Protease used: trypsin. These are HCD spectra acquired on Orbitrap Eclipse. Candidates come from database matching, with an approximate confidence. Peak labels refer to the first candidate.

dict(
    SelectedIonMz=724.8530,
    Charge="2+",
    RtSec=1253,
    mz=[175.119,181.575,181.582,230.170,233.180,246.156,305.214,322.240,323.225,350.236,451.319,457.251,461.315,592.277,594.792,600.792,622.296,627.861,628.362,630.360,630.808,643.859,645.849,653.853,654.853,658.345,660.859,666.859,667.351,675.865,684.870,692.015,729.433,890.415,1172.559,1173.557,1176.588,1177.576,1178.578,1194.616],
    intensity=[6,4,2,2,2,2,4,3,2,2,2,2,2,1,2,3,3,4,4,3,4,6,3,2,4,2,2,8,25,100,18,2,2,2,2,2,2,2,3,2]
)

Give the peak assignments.
y1	175.119
whole tag	305.214
b1	461.315
y5	622.296
precursor-H3PO4++	675.865
b4-H3PO4	729.433
y8-H3PO4	890.415
b7	1173.557

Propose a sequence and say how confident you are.
(+304.21)-RQAS(+79.97)VC(+57.02)STR, strong